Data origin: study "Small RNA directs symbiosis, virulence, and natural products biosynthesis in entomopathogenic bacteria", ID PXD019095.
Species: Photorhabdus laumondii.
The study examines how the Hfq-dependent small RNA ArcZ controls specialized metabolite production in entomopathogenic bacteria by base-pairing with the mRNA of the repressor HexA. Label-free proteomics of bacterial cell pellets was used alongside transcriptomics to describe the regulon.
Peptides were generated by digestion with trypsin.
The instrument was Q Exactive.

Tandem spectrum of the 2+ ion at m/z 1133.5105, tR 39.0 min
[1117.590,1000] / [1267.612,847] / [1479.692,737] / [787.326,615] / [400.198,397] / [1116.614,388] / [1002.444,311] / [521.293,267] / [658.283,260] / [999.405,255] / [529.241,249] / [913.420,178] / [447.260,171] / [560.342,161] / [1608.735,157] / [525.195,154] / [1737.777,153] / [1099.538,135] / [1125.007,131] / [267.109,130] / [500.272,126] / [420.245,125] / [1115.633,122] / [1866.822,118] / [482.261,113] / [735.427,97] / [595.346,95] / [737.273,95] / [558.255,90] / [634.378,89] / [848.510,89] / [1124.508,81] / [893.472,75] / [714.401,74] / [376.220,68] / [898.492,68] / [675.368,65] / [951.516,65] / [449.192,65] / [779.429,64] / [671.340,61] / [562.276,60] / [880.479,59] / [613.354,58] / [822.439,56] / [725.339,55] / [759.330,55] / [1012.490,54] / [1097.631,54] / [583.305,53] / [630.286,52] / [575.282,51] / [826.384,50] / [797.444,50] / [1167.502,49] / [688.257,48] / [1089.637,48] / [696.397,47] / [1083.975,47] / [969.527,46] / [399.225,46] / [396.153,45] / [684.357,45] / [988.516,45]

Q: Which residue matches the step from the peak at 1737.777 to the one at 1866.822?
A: The difference is 129.045, which corresponds to glutamate (E), residue mass 129.043.

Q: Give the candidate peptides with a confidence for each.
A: VYHEEEPDPASVSTYLC[Carbamidomethyl]NR
Certainty: 0.99

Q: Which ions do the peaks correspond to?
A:
y11: 1267.612
y13: 1479.692
b6: 787.326
b3: 400.198
y17++: 1002.444
b5: 658.283
b8: 999.405
b4: 529.241
y7: 913.420
y14: 1608.735
int(HEEE): 525.195
y15: 1737.777
precursor-H2O++ iso1: 1125.007
int(HE): 267.109
y16: 1866.822
precursor-H2O++: 1124.508
y3: 449.192
y4: 562.276
y5: 725.339
a6: 759.330
y8: 1012.490
a5: 630.286
y6: 826.384
b10: 1167.502
y18++: 1083.975
int(HEE): 396.153

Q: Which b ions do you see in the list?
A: b3, b4, b5, b6, b8 and b10.

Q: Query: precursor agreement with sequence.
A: Theoretical m/z 1133.5077; mass error +2.5 ppm.

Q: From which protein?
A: Branched-chain alpha-keto acid dehydrogenase (GPY51_15780, A0A6L9JUI7), residues 316 to 334.

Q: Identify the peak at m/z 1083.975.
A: The peak at m/z 1083.975 is y18++: the last 18 residues (YHEEEPDPASVSTYLCNR), charge 2+.